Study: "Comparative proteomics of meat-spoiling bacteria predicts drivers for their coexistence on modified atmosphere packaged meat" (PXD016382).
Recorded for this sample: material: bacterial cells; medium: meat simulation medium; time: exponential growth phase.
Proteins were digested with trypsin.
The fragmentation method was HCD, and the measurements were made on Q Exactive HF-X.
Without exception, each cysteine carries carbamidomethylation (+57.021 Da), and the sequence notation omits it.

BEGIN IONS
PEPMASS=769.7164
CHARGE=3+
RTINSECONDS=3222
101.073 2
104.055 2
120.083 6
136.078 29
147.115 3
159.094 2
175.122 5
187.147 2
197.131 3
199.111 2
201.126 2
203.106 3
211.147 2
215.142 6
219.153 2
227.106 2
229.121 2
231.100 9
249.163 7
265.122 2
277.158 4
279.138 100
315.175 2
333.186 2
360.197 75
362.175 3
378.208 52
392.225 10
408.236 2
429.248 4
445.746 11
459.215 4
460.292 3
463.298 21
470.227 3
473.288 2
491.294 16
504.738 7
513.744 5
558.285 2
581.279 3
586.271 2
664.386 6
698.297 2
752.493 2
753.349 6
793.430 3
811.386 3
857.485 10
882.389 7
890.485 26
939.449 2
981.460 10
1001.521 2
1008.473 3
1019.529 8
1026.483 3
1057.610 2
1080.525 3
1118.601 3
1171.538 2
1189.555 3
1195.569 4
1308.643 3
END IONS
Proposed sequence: M(ox)GDIGHAIQSYVEPEGFSVVR (99%)
PTMs: oxidation on M1
Elemental formula: C101H155N27O33S
Calculated monoisotopic mass: 2306.1001 Da
Bond coverage: 11 of 20
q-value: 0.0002
Source protein: Methionine aminopeptidase (mapA, A0A2X0QEF2)
Location: 146-166
Order not fixed by the main ion series: M1-A7, G16-F17, S18-V20
Peaks accounted for:
  136.078 immonium Y
  890.485 y8
  445.746 y8++
  1019.529 y9
  504.738 b10-H2O++
  120.083 immonium F
  664.386 y6
  513.744 b10++
  175.122 y1
  811.386 b8
  460.292 y4
  1118.601 y10
  793.430 y7
  1008.473 b10-H2O
  470.227 b9++
  1189.555 b11
  1026.483 b10
  586.271 b11-H2O++
  939.449 b9
  1171.538 b11-H2O
  104.055 immonium M
  1001.521 y9-H2O
  698.297 b7
  101.073 immonium Q
Apparently also in the isolation window: TELDVVEGMQFDR (2+, m/z 769.87): b2 231.100, b4 459.215, b5 558.285, y6 753.349, y7 882.389, y8 981.460, y9 1080.525, y11 1308.643